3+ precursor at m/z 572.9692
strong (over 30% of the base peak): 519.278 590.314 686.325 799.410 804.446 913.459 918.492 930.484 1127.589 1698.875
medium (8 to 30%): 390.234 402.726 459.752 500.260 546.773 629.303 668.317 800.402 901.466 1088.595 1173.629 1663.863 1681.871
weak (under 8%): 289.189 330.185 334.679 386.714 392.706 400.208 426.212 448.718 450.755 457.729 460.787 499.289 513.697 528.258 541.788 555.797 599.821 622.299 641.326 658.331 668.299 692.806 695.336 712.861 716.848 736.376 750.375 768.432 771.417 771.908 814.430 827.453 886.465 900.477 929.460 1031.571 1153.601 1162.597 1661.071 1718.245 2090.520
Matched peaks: {"y3 +AAK": 289.189, "y4 +T": 390.234, "y5 +E": 519.278, "y6 +A": 590.314, "y7 +K[hydroxyisobutyryl]": 804.446, "y7²⁺": 402.726, "y8 +N": 918.492, "y8²⁺": 459.752, "y9 +L": 1031.571, "y10 +G": 1088.595, "b5": 528.258, "b6 +T": 629.303, "b7 +G": 686.325, "b8 +L": 799.410, "b8²⁺": 400.208, "b9 +N": 913.459, "b10 +K[hydroxyisobutyryl]": 1127.589, "b11²⁺ +A": 599.821, "b14²⁺ +ETA": 750.375, "y8-H2O": 900.477, "y8-NH3": 901.466, "b7-H2O": 668.317, "b9-NH3²⁺": 448.718, "a5": 500.260, "a7": 658.331, "a8": 771.417, "internal GLNK[hydroxyisobutyryl]": 499.289}
Putative peptide: HYGGLTGLNK[hydroxyisobutyryl]AETAAK (confidence 90%)
Chemical formula: C75H121N21O25 | Theoretical neutral mass: 1715.8842 Da | Error: +0.9 ppm | Intensity explained: 67% | Bond coverage: 10 of 15 | Measured neutral mass: 1715.886 Da

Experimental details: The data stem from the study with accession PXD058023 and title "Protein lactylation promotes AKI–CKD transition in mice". Sample species: Mus musculus. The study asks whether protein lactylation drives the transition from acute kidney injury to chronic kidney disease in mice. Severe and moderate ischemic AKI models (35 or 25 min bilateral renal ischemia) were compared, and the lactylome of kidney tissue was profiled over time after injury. Recorded for this sample: material: kidney. Proteolysis was carried out with trypsin. Mass spectrometer: timsTOF Pro. Multiply charged fragments may be listed at their singly charged m/z, since the data were charge-deconvoluted.